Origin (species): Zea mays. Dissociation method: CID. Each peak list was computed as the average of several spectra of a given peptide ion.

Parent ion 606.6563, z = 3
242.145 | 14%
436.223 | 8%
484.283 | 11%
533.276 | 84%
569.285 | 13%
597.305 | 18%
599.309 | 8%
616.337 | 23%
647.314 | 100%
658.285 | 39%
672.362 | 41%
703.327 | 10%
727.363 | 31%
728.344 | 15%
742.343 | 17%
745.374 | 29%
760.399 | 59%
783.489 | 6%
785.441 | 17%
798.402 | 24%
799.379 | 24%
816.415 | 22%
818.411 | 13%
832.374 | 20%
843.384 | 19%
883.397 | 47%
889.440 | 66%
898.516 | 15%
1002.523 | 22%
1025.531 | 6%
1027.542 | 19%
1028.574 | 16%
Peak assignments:
* 242.145 = b2+
* 436.223 = y3+
* 484.283 = b4-H2O+
* 533.276 = y4+
* 599.309 = b5-NH3+
* 616.337 = b5+
* 647.314 = y5+
* 727.363 = b6-H2O+
* 728.344 = b6-NH3+
* 745.374 = b6+
* 760.399 = y6+
* 798.402 = b7-H2O+
* 816.415 = b7+
* 889.440 = y7+
* 1002.523 = y8+
Best hit: QLIFNEAIELNPNFR
Confidence: very high, 99%
Molecular formula: C83H128N22O24
Calculated monoisotopic mass: 1816.9472 Da
Matched intensity: 60%
Bond coverage: 9 of 14
Residues the ladder does not order: Q1-L2, I3-N5, N13-R15